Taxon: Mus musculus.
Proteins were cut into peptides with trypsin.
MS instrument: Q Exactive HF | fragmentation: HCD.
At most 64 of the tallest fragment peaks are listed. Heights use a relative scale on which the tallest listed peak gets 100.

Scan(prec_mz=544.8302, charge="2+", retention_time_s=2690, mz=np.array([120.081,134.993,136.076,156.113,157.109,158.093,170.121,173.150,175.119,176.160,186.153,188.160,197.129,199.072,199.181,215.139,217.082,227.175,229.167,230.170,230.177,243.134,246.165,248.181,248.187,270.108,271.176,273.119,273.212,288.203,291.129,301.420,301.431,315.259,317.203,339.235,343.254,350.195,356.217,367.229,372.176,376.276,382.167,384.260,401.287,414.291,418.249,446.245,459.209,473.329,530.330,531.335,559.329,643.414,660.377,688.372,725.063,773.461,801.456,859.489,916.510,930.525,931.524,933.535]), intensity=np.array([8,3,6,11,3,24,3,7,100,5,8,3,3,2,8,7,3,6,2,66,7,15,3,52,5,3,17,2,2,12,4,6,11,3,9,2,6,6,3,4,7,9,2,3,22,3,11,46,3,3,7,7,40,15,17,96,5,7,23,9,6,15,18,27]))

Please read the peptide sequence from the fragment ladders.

Precursor (2+) at m/z 544.8302: neutral mass 1087.646 Da.

y series (read from the C-terminus; start 19.018, water plus a proton):
y1 175.119: +156.101 = R
y2 288.203: +113.084 = L/I
y3 401.287: +113.084 = L/I
y4 530.330: +129.043 = E
y5 643.414: +113.084 = L/I
From the last y ion to the whole peptide (MH+): 445.24 = a gap that could be D + T, or E + S, after taking off the terminal +229.16

b ions, from the N-terminus, starting at a proton (1.007):
b1 317.203: +316.196 = S with the terminal +229.16
b2 446.245: +129.042 = E
b3 559.329: +113.084 = L/I
b4 688.372: +129.043 = E
b5 801.456: +113.084 = L/I
From the last b ion up to MH+ less water: 269.19 = a gap that could be L/I + R

The matched peptide is [TMT6plex]-SEIELLR, calculated mass 1087.644 Da. Telling L from I takes more than these masses.

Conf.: 99%
Identified fragments: y1 +R = 175.119; y2 +L = 288.203; y3 +L = 401.287; y4 +E = 530.330; y5 +I = 643.414; b1 +[TMT6plex]-S = 317.203; b2 +E = 446.245; b3 +I = 559.329; b4 +E = 688.372; b5 +L = 801.456; y1-H2O = 157.109; y1-NH3 = 158.093; y2-NH3 = 271.176; y3-NH3 = 384.260; a2 = 418.249; a3 = 531.335; a4 = 660.377; a5 = 773.461; internal LL-CO = 199.181; internal EI-CO = 215.139; internal LL = 227.175; internal EI = 243.134; internal IEL = 356.217; internal EIE = 372.176; cleaved tag = 230.170